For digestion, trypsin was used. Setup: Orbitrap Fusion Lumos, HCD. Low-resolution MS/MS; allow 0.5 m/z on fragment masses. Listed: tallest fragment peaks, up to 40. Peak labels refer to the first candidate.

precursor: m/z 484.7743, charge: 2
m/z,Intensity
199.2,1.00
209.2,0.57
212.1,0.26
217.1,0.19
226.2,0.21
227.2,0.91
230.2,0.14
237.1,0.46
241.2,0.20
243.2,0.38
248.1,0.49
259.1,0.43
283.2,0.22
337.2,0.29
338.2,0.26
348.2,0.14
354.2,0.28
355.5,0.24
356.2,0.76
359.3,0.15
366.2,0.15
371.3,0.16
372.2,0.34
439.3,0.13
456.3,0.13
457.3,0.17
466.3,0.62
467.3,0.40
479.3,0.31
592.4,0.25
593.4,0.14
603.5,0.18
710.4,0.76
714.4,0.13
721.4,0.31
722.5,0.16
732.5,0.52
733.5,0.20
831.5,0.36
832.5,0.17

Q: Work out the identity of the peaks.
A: 248.1 y2; 603.5 y5; 732.5 y6; 831.5 y7; 237.1 b2; 366.2 b3; 479.3 b4; 592.4 b5; 721.4 b6; 230.2 y2-18; 359.3 y3-18; 714.4 y6-18; 348.2 b3-18; 209.2 a2; 722.5 b6 M+1; 733.5 y6 M+1; 832.5 y7 M+1

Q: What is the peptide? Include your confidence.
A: HVELLETK
Posterior probability: 99%

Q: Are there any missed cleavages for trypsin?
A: Zero missed sites.

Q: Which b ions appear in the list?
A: b2, b3, b4, b5 and b6.

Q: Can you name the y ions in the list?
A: y2, y5, y6 and y7.